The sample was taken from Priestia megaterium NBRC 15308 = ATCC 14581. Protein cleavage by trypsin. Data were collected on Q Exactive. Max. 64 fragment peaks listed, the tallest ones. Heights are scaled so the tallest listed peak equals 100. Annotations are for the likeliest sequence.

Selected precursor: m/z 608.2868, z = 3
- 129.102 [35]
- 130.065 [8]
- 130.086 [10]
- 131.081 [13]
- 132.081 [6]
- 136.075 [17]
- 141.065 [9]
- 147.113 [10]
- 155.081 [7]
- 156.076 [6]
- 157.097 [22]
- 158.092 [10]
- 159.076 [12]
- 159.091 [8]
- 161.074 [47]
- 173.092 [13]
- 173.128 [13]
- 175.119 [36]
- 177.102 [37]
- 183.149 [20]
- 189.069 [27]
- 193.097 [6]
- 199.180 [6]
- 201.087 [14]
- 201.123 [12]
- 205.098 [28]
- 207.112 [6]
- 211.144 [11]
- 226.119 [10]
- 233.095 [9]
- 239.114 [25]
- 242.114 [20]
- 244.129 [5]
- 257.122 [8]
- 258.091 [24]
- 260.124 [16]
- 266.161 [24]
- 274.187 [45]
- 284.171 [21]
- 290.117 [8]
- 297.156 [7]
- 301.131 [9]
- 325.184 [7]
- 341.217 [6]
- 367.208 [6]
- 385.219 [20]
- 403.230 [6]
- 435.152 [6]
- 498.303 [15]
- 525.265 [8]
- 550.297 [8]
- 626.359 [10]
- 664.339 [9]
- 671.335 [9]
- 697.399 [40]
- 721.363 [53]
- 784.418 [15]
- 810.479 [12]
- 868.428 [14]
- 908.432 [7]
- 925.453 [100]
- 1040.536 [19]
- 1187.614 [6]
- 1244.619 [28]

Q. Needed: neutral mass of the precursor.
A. The value is 1821.839 Da, the product of (m/z − 1.00728) and 3.

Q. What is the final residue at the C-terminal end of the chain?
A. Lysine, written K.

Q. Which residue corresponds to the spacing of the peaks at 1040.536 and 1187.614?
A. For a gap of 147.078, the match is phenylalanine (F), with residue mass 147.068.

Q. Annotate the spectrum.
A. 147.11: y1+ +K | 284.17: y2+ +H | 385.22: y3+ +T | 498.30: y4+ +L | 626.36: y5+ +Q | 697.40: y6+ +A | 810.48: y7+ +L | 1040.54: y9+ +DD | 1187.61: y10+ +F | 1244.62: y11+ +G | 189.07: b2+ +GM | 129.10: y1-H2O+ | 130.09: y1-NH3+ | 266.16: y2-H2O+ | 367.21: y3-H2O+ | 258.09: b3-H2O+ | 161.07: a2+ | 242.11: internal-SAT-H2O | 260.12: internal-SAT | 290.12: internal-MSA | 435.15: internal-GFDD

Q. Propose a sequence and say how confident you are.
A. GMSATMGFDDLAQLTHK
Reliability: 99%
Not ruled out: n/a